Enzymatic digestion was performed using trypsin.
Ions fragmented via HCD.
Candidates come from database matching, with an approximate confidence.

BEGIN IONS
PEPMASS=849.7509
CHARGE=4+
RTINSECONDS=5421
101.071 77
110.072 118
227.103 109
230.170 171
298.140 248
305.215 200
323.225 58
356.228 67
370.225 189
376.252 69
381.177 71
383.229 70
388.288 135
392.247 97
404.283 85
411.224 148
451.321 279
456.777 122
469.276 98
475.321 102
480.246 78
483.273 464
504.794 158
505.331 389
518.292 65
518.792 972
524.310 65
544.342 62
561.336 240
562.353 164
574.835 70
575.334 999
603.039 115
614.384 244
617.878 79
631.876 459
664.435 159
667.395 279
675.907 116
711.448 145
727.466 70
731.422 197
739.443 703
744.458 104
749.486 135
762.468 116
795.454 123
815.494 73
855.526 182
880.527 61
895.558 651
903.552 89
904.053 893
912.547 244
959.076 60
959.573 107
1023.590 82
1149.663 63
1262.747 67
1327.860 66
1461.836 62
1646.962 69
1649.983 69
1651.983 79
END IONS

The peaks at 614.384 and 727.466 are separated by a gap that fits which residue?
The two peaks differ by 113.082; this matches leucine or isoleucine (L/I), residue mass 113.084.

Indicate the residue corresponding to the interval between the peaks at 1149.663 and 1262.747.
A residue mass of 113.084, that of leucine or isoleucine (L/I), matches the observed gap of 113.084.

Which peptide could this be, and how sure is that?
{"(tmtpro)-SLPHPEALLAQQPPDAVK(tmtpro)PAIYK(tmtpro)": "99%"}

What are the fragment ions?
101.07 [immonium Q]; 110.07 [immonium H]; 227.10 [int PE]; 298.14 [int PEA]; 305.22 [cleaved tag]; 370.23 [b4^2]; 381.18 [int PPDA]; 392.25 [b1]; 411.22 [int PEAL]; 451.32 [y1]; 480.25 [int PPDAV]; 483.27 [b6^2]; 505.33 [b2]; 518.79 [b7^2]; 524.31 [int PEALL]; 575.33 [b8^2]; 603.04 [y11^3]; 614.38 [y2]; 631.88 [b9^2]; 664.44 [y6^2]; 667.40 [b10^2]; 711.45 [a4]; 727.47 [y3]; 731.42 [b11^2]; 739.44 [b4]; 749.49 [y8^2]; 795.45 [b12^2]; 815.49 [int PDAVK(tmtpro)]; 855.53 [y10^2]; 895.56 [y5]; 904.05 [y11^2]; 912.55 [int PPDAVK(tmtpro)]; 959.08 [y12-H2O^2]; 959.57 [y12-NH3^2]; 1023.59 [y13-NH3^2]; 1149.66 [b8]; 1262.75 [b9]; 1327.86 [y6]; 1461.84 [b11]

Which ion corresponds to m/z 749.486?
Peak m/z 749.486 -> y8^2: the last 8 residues (AVKPAIYK), charge 2+.

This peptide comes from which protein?
General transcription factor 3C polypeptide 2 (GTF3C2, Q8WUA4, Homo sapiens), residues 512 to 534.

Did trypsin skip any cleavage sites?
Count: 0.